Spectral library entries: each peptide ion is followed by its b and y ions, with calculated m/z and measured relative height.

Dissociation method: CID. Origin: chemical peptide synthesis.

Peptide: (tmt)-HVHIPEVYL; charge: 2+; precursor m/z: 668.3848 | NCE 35
295.165	3	y2
358.724	6	b4²⁺
367.229	2	b1
394.234	2	y3
407.250	1	b5²⁺
466.298	6	b2
471.772	24	b6²⁺
521.306	77	b7²⁺
523.276	2	y4
602.837	62	b8²⁺
603.356	51	b3
620.329	58	y5
716.440	100	b4
733.413	5	y6
870.472	5	y7
942.536	3	b6
1041.604	4	b7

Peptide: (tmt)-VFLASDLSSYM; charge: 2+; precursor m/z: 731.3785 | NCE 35
313.122	55	y2
329.239	9	b1
400.154	18	y3
476.307	9	b2
487.186	27	y4
589.391	27	b3
600.270	27	y5
660.428	100	b4
715.297	18	y6
747.460	18	b5
802.329	18	y7
862.487	73	b6
873.366	18	y8
975.571	100	b7
986.450	9	y9
1062.603	55	b8
1133.518	45	y10
1149.635	91	b9

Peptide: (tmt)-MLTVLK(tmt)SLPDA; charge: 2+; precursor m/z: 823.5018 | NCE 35
302.135	2	y3
361.211	6	b1
474.295	6	b2
486.800	2	y7²⁺
572.880	16	b6²⁺
575.342	6	b3
616.396	53	b7²⁺
643.400	1	y10²⁺
672.938	100	b8²⁺
674.411	11	b4
721.464	2	b9²⁺
778.978	95	b10²⁺
787.495	10	b5
859.509	6	y6
972.593	13	y7
1071.661	3	y8
1144.753	3	b6
1172.709	6	y9
1231.785	3	b7
1285.793	4	y10
1344.869	4	b8

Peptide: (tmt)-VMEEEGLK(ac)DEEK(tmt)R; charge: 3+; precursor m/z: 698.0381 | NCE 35
266.692	24	y2²⁺
329.239	18	b1
331.213	16	y3²⁺
395.735	85	y4²⁺
460.279	20	b2
532.377	8	y2
538.301	12	y6²⁺
589.322	28	b3
594.843	7	y7²⁺
623.354	91	y8²⁺
651.826	2	b9²⁺
661.419	8	y3
687.875	16	y9²⁺
716.347	3	b10²⁺
718.364	27	b4
752.396	32	y10²⁺
780.869	1	b11²⁺
790.462	15	y4
816.918	15	y11²⁺
847.407	55	b5
882.438	100	y12²⁺
904.428	29	b6
905.489	22	y5
959.498	74	b12²⁺
1017.512	23	b7
1075.594	7	y6
1187.618	7	b8
1188.679	6	y7
1245.700	4	y8
1302.645	34	b9
1374.743	1	y9
1431.688	3	b10
1560.730	5	b11
1763.868	2	y12

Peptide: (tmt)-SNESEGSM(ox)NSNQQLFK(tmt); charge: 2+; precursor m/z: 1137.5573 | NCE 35
376.276	50	y1
523.344	67	y2
560.288	67	b3
636.428	50	y3
647.320	33	b4
764.487	33	y4
776.362	100	b5
833.384	33	b6
892.545	33	y5
920.416	33	b7
1006.588	33	y6
1093.620	50	y7
1207.663	33	y8
1498.752	50	y11
1638.686	17	b13
1714.827	17	y13
1751.770	17	b14
1898.839	33	b15

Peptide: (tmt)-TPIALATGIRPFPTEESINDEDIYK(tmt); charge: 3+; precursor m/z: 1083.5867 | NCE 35
331.218	3	b1
376.276	5	y1
539.339	4	y2
541.355	2	b3
612.392	7	b4
619.827	1	y8²⁺
652.423	11	y3
725.476	3	b5
767.450	2	y4
796.513	3	b6
833.498	1	b14²⁺
842.909	1	y12²⁺
896.493	7	y5
897.561	6	b7
898.019	3	b15²⁺
954.582	2	b8
962.541	7	b16²⁺
1006.057	2	b17²⁺
1011.520	2	y6
1013.496	3	y15²⁺
1062.599	100	b18²⁺
1067.666	2	b9
1125.562	4	y7
1177.134	16	b20²⁺
1223.767	5	b10
1227.124	4	y19²⁺
1238.647	1	y8
1241.655	2	b21²⁺
1262.642	4	y20²⁺
1299.168	16	b22²⁺
1319.184	5	y21²⁺
1320.820	4	b11
1325.679	2	y9
1354.703	2	y22²⁺
1355.710	5	b23²⁺
1411.245	1	y23²⁺
1437.242	7	b24²⁺
1459.771	39	y24²⁺
1781.864	1	y13

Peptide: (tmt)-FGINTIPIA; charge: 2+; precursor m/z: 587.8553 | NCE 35
300.192	59	y3
413.276	1	y4
762.435	1	b5
875.519	100	b6

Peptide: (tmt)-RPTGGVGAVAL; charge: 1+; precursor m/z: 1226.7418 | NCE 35
386.271	31	b1
483.324	4	b2
529.334	2	y6
584.372	4	b3
586.356	2	y7
641.393	11	b4
643.377	2	y8
698.415	12	b5
744.425	2	y9
797.483	17	b6
841.478	36	y10
854.505	18	b7
925.542	15	b8
1024.610	38	b9
1095.647	100	b10

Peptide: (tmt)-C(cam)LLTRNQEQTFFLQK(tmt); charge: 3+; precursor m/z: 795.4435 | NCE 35
376.276	41	y1
390.201	12	b1
437.263	8	b5²⁺
494.284	6	b6²⁺
503.285	15	b2
504.334	52	y2
506.805	2	y6²⁺
558.313	8	b7²⁺
616.369	21	b3
617.418	62	y3
622.835	56	b8²⁺
686.864	47	b9²⁺
699.385	6	y9²⁺
717.417	14	b4
737.388	36	b10²⁺
764.487	61	y4
810.922	32	b11²⁺
834.457	9	y11²⁺
873.518	5	b5
884.456	100	b12²⁺
911.555	32	y5
940.998	61	b13²⁺
987.561	3	b6
998.065	18	y14²⁺
1005.027	23	b14²⁺
1012.603	18	y6
1115.619	91	b7
1140.661	20	y7
1244.662	6	b8
1269.704	3	y8
1372.720	3	b9
1397.763	3	y9
1473.768	3	b10
1511.806	3	y10
1620.837	6	b11
1767.905	3	b12
1880.989	3	b13

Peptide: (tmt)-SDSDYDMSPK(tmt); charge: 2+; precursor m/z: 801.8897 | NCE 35
317.202	6	b1
376.276	19	y1
432.229	48	b2
473.328	63	y2
485.249	3	y6²⁺
519.261	3	b3
542.763	1	y7²⁺
560.361	18	y3
634.288	63	b4
643.792	6	y9²⁺
691.401	100	y4
912.378	84	b6
969.491	48	y6
1043.419	13	b7
1130.451	31	b8
1171.550	46	y8
1227.504	3	b9
1286.577	4	y9

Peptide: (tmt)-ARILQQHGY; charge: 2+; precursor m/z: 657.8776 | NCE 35
239.103	1	y2
301.207	2	b1
376.162	16	y3
406.271	3	b5²⁺
429.727	1	y7²⁺
457.308	7	b2
470.301	23	b6²⁺
504.220	3	y4
507.778	1	y8²⁺
538.830	61	b7²⁺
567.341	100	b8²⁺
570.393	5	b3
632.279	4	y5
683.477	9	b4
745.363	3	y6
811.535	16	b5
858.447	3	y7
939.594	32	b6
1014.548	2	y8
1076.653	1	b7

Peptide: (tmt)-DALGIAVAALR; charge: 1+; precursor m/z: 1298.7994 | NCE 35
416.234	2	b2
529.318	5	b3
586.340	10	b4
699.424	12	b5
770.461	21	b6
869.529	16	b7
883.572	2	y9
940.567	19	b8
954.609	100	y10
1011.604	22	b9
1124.688	11	b10